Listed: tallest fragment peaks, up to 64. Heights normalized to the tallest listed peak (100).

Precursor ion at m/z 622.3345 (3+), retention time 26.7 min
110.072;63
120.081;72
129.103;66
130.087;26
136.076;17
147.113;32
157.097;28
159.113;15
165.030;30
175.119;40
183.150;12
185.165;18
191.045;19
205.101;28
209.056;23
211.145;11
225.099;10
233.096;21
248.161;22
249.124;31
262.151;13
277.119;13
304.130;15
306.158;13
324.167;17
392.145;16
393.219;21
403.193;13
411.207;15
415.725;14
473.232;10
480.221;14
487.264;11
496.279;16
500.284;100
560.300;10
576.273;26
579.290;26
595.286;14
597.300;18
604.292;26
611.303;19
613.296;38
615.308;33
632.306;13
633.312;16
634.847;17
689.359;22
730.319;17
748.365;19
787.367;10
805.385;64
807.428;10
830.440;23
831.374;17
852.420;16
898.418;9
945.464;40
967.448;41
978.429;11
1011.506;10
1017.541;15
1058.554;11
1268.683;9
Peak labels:
H immonium	110.072
a2	159.113
y1	175.119
b3-H2O	306.158
b3	324.167
y7^2+	415.725
y8^2+	473.232
b5-H2O	480.221
y4	500.284
y15^3+	560.300
b6-H2O	579.290
b6	597.300
y5	615.308
y11^2+	634.847
b8	807.428
y7	830.440
y8	945.464
b10-H2O	1017.541
y9	1058.554
y11	1268.683
Proposed peptide: SVHSSVPLLN(deam)SKDPIDR (confidence 99%)
PTMs: deamidation on N10; Molecular formula: C80H133N23O28; Explained intensity: 34%; Bond coverage: 9 of 16; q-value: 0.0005; Protein: Acetyl-CoA carboxylase 1 (ACACA, Q13085)

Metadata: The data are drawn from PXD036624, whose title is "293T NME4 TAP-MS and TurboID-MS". Material from Homo sapiens was analysed. Experimental condition: strain: HEK293T; material: cells; treatment: bait: NME4. Peptides were generated by digestion with trypsin. Setup: Q Exactive HF, HCD.